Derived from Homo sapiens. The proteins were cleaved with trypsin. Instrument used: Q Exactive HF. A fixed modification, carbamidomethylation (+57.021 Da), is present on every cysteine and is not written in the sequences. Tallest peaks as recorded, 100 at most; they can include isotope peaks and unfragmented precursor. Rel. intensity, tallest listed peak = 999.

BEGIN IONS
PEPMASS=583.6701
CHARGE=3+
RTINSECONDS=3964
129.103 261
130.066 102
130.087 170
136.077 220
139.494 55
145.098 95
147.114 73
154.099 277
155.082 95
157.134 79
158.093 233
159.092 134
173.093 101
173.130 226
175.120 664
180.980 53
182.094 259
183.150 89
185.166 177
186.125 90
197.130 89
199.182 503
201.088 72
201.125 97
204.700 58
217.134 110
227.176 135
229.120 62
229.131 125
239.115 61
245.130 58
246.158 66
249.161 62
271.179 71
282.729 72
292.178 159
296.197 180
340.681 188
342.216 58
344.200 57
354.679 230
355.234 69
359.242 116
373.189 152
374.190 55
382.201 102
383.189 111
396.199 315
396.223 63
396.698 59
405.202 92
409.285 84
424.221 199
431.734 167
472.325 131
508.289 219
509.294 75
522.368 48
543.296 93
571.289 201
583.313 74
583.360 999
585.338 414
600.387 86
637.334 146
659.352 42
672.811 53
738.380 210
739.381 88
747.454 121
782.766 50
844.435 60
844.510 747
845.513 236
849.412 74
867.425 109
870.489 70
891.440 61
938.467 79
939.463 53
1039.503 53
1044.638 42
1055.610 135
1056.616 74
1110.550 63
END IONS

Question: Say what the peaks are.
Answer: 175.120 (y1 +R), 508.289 (y4 +GYL), 637.334 (y5 +E), 738.380 (y6 +T), 867.425 (y7 +E), 938.467 (y8 +A), 1039.503 (y9 +T), 1110.550 (y10 +A), 227.176 (b2 +LL), 158.093 (y1-NH3), 271.179 (y2-NH3), 849.412 (y7-H2O), 522.368 (b5-H2O), 199.182 (a2), 136.077 (imm Y), 509.294 (y4 M+1), 739.381 (y6 M+1), 939.463 (y8 M+1)

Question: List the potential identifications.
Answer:
#1 LLVITVATAETEGYLR (0.99)

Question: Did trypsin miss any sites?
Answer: No site was missed.

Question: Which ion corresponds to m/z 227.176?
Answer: Ion b2 is the peak at m/z 227.176: the first 2 residues (LL), charge 1+.